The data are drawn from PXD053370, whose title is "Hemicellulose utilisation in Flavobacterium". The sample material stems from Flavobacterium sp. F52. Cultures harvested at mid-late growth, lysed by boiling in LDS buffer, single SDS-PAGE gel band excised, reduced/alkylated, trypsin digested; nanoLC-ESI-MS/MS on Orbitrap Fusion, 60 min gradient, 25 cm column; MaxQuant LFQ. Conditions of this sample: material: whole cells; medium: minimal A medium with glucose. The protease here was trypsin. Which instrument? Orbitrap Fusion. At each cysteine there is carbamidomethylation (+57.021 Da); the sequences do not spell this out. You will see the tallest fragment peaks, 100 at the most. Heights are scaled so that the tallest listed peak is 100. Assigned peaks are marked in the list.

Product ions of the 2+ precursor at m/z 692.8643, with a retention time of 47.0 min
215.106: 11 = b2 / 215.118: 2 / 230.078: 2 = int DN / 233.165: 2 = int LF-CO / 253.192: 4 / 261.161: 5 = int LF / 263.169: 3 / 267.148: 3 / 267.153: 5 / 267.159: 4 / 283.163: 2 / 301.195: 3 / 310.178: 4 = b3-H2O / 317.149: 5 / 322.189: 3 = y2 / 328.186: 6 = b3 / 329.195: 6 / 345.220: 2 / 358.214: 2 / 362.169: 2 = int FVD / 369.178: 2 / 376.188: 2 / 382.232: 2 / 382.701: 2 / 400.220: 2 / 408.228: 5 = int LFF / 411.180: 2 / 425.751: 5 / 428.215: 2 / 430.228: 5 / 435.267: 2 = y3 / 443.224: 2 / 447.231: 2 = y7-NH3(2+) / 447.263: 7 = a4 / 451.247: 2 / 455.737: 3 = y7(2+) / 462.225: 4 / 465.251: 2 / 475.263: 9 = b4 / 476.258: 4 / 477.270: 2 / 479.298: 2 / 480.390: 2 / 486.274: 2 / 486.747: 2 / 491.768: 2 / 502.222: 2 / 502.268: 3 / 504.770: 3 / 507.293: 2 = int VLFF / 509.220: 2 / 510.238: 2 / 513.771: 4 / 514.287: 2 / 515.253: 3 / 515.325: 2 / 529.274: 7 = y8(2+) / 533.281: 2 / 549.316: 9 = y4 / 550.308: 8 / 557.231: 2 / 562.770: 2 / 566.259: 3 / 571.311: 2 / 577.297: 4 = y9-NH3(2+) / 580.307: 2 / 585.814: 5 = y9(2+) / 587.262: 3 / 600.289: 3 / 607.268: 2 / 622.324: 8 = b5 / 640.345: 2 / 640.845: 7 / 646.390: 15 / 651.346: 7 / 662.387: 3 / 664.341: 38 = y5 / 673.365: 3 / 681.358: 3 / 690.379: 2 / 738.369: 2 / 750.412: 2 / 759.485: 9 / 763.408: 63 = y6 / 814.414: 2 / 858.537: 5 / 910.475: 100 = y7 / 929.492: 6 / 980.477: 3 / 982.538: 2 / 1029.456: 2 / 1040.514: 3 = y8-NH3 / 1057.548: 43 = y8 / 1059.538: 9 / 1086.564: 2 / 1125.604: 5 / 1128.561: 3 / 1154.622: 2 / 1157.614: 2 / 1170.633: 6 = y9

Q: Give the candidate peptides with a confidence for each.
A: DVLFFVDNIFR 99%

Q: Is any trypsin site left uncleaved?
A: There are none.

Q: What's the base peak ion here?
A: It is y7 at m/z 910.475: the last 7 residues (FVDNIFR), charge 1+.